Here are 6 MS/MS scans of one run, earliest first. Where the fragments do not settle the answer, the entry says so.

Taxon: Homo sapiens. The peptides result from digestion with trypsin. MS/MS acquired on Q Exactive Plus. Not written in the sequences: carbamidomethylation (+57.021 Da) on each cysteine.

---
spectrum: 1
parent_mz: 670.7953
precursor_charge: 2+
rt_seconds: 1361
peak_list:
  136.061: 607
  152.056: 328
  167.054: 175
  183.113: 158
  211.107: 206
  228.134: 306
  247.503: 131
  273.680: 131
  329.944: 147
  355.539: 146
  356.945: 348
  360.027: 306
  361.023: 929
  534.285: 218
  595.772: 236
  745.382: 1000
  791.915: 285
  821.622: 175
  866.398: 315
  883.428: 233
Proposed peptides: {"LNNSS[+79.9663]PNSSGGVK": "75%", "LNNS[+79.9663]SPNSSGGVK": "15%"}
Matched peaks for the leading candidate:
  211.107 b(2)-NH3
  228.134 b(2)
  534.285 y(6)
  745.382 y(8)

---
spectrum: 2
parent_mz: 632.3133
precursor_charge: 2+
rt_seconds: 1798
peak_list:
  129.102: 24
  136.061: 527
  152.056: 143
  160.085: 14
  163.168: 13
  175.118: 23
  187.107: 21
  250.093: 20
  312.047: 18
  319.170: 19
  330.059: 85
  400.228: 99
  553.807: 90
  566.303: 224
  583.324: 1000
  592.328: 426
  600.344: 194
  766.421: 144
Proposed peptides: {"SVGRPS[+79.9663]PLASGR": "90%"}
Matched peaks:
  175.118 y(1)
  187.107 b(2)
  319.170 y(3)
  400.228 b(4)
  566.303 b(6)-H3PO4
  583.324 parent-H3PO4^2
  600.344 y(6)
  766.421 y(8)-H3PO4

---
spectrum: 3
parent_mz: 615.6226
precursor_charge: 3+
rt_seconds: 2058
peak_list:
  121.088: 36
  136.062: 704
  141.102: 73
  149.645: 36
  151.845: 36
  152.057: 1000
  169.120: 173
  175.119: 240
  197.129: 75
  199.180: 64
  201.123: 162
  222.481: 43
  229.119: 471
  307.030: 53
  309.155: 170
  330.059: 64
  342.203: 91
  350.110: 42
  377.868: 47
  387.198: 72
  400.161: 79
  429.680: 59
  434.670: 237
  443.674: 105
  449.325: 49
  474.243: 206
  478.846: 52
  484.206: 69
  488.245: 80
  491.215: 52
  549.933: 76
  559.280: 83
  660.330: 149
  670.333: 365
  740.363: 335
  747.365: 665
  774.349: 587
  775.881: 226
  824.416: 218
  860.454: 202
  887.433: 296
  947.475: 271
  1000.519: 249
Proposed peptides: {"VPAAS[+79.9663]PSAHSISTATPDR": "99%"}
Matched peaks:
  175.119 y(1)
  197.129 b(2)
  201.123 internal SI
  387.198 y(3)
  474.243 y(9)^2
  484.206 b(10)-H2O^2
  488.245 y(4)
  559.280 y(5)
  660.330 y(6)
  670.333 y(13)^2
  740.363 y(15)-H3PO4^2
  747.365 y(7)
  775.881 y(16)-H3PO4^2
  824.416 y(17)-H3PO4^2
  860.454 y(8)
  887.433 b(10)-H3PO4
  947.475 y(9)
  1000.519 b(11)-H3PO4

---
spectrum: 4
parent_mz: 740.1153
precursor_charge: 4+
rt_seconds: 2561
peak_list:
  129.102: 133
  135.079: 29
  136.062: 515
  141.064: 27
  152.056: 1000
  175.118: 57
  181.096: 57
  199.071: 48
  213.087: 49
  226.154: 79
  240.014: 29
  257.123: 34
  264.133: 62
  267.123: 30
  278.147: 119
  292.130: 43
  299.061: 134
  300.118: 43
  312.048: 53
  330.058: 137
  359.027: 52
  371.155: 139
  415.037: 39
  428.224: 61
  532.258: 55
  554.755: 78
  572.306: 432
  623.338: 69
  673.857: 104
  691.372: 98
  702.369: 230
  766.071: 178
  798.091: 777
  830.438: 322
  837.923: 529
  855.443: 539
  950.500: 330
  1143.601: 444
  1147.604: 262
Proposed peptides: {"ASET[+79.9663]PPPVAQPKPEAPHPGLETTLQER": "35%", "AS[+79.9663]ETPPPVAQPKPEAPHPGLETTLQER": "25%"}
Matched peaks for the leading candidate:
  141.064 b(2)-H2O
  175.118 y(1)
  226.154 internal PK
  371.155 b(4)-H3PO4
  572.306 y(10)^2
  798.091 y(22)^3
  830.438 y(23)^3
  837.923 y(15)^2
  950.500 y(17)^2
  1143.601 y(10)

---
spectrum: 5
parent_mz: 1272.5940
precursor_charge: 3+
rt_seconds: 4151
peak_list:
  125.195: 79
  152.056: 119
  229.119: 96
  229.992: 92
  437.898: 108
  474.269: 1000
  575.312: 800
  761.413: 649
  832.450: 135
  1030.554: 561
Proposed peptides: {"DISAQEGASPASLMAMGTTSPQLSLSSS[+79.9663]PTASVTPTTR": "35%", "DISAQEGASPASLMAMGTTSPQLSLS[+79.9663]SSPTASVTPTTR": "10%", "DISAQEGASPASLMAMGTTSPQLSLSS[+79.9663]SPTASVTPTTR": "5%"}
Matched peaks for the leading candidate:
  229.119 b(2)
  474.269 y(4)
  575.312 y(5)
  761.413 y(7)
  832.450 y(8)
  1030.554 y(10)

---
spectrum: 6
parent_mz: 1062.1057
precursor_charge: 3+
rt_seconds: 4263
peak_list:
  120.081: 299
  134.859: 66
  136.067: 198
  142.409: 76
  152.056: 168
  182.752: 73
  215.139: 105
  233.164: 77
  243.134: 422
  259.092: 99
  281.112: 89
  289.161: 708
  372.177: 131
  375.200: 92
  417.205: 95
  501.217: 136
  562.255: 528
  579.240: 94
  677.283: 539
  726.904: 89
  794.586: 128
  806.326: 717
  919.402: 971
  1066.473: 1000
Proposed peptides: {"LEEEPSASS[+79.9663]PQYACDFNLFLEDSADNR": "50%", "LEEEPSAS[+79.9663]SPQYACDFNLFLEDSADNR": "15%", "LEEEPS[+79.9663]ASSPQYACDFNLFLEDSADNR": "10%", "LEEEPSASSPQY[+79.9663]ACDFNLFLEDSADNR": "10%"}
Matched peaks for the leading candidate:
  120.081 immonium F
  215.139 a(2)
  243.134 b(2)
  259.092 internal EE
  289.161 y(2)
  372.177 b(3)
  375.200 internal FNL
  501.217 b(4)
  562.255 y(5)
  677.283 y(6)
  806.326 y(7)
  919.402 y(8)
  1066.473 y(9)